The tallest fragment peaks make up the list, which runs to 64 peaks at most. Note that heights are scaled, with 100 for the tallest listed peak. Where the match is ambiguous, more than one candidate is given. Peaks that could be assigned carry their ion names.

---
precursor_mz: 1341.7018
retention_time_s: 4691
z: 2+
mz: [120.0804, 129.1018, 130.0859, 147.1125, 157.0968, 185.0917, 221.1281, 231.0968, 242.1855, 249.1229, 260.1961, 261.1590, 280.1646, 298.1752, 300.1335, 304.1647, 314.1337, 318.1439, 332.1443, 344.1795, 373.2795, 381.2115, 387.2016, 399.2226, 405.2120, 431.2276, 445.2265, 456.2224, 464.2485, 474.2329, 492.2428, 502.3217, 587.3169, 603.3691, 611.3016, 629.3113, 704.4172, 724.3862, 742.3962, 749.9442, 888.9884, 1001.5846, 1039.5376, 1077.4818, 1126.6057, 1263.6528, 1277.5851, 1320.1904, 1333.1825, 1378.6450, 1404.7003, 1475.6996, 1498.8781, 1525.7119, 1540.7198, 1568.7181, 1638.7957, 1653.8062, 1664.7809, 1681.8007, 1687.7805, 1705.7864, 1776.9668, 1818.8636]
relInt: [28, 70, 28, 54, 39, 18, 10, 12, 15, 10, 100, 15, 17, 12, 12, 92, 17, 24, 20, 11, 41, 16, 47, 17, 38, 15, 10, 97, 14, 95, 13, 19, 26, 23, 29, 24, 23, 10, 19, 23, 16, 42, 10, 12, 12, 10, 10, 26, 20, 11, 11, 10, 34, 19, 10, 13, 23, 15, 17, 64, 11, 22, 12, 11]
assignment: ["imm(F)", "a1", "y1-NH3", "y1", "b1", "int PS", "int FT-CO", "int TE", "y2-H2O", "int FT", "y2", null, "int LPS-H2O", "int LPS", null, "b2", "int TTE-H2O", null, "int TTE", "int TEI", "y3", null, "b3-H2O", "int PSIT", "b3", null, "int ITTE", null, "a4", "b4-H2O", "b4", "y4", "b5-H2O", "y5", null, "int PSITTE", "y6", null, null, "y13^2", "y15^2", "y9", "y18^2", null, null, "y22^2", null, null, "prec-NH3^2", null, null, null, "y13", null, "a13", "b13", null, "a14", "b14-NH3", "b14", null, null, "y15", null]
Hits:
* [Carbamyl]-IFTSIGEDYDERVLPSITTEILK: very high, 99%
Modified residues: carbamylation on the N-terminus; Theoretical neutral mass: 2681.3800 Da; Mass error: +3.4 ppm; Intensity explained: 75%; Backbone bonds with an ion: 15 of 22; Protein: Prohibitin 1 (PHB1, P35232); Residues: 106-128; Order not fixed by the main ion series: G6-D8, Y9-D10, E11-V13, P15-I17

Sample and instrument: The sample under study is from Homo sapiens. Conditions of this sample: clinical group: histologically normal; time: fetal; material: testis; extract: basic reversed-phase peptide fractionation; method: basic reversed-phase fractionation, LTQ Orbitrap Elite; fraction: 21. Digest: trypsin. These are HCD spectra.